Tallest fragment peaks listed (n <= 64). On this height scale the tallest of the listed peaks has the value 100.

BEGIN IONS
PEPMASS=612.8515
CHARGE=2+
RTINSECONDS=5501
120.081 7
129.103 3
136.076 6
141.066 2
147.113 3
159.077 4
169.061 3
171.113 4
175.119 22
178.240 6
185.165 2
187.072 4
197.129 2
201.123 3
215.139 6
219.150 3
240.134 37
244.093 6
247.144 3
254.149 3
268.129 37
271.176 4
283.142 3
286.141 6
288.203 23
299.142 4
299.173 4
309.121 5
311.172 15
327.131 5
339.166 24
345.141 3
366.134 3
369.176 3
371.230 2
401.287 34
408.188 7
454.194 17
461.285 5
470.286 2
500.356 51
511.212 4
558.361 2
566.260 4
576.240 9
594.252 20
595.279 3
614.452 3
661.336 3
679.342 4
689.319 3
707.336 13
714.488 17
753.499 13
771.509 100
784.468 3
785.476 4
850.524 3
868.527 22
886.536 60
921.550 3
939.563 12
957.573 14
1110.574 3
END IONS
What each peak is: 175.119 y(1) +R, 288.203 y(2) +L, 401.287 y(3) +I, 500.356 y(4) +V, 714.488 y(6) +TI, 771.509 y(7) +G, 886.536 y(8) +D, 957.573 y(9) +A, 169.061 b(2) +[Gln->pyro-Glu]-QG, 268.129 b(3) +V, 339.166 b(4) +A, 454.194 b(5) +D, 511.212 b(6) +G, 271.176 y(2)-NH3, 753.499 y(7)-H2O, 868.527 y(8)-H2O, 939.563 y(9)-H2O, 470.286 y(9)-H2O++, 594.252 b(7)-H2O, 707.336 b(8)-H2O, 141.066 a(2), 240.134 a(3), 311.172 a(4), 159.077 GT internal, 171.113 VA internal, 187.072 AD internal, 197.129 TI-H2O internal, 215.139 TI internal, 244.093 ADG internal, 286.141 VAD internal, 345.141 ADGT internal, 371.230 GTIV internal
Possible peptides:
- [Gln->pyro-Glu]-QGVADGTIVILR - 99%
Molecular formula: C54H93N15O17; Precursor error: +0.9 ppm

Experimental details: Source organism: Moorella thermoacetica ATCC 39073. Proteins extracted with 1% SDS and 8 M urea, sonicated, trypsin digested, C18 spin column cleanup; EASY-nano-LC 1200 coupled to Orbitrap Fusion Lumos, DDA, label-free. Proteins were digested with trypsin. Fragmentation was carried out by HCD, with Orbitrap Fusion Lumos as the instrument.